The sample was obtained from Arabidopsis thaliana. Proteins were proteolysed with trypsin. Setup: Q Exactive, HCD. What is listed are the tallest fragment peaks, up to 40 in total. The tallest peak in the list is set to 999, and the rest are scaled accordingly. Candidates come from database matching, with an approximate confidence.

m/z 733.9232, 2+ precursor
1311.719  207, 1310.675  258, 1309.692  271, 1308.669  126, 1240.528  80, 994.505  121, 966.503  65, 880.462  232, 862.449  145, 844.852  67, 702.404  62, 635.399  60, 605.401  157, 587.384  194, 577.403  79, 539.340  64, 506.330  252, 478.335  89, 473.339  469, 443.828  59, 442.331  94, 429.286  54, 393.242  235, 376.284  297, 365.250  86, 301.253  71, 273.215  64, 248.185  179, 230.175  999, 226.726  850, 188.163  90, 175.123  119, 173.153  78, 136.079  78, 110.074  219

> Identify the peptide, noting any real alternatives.
1. (+229.16)-YIVC(+57.02)DNPK(+229.16), 99%

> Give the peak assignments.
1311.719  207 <unassigned>, 1310.675  258 <unassigned>, 1309.692  271 <unassigned>, 1308.669  126 <unassigned>, 1240.528  80 <unassigned>, 994.505  121 <b(6)>, 966.503  65 <a(6)>, 880.462  232 <b(5)>, 862.449  145 <y(5)>, 844.852  67 <unassigned>, 702.404  62 <unassigned>, 635.399  60 <unassigned>, 605.401  157 <b(3)>, 587.384  194 <y(3)>, 577.403  79 <a(3)>, 539.340  64 <unassigned>, 506.330  252 <b(2)>, 478.335  89 <a(2)>, 473.339  469 <y(2)>, 443.828  59 <unassigned>, 442.331  94 <unassigned>, 429.286  54 <unassigned>, 393.242  235 <b(1)>, 376.284  297 <y(1)>, 365.250  86 <a(1)>, 301.253  71 <unassigned>, 273.215  64 <unassigned>, 248.185  179 <unassigned>, 230.175  999 <tag ion>, 226.726  850 <unassigned>, 188.163  90 <unassigned>, 175.123  119 <unassigned>, 173.153  78 <unassigned>, 136.079  78 <Imm-Y>, 110.074  219 <unassigned>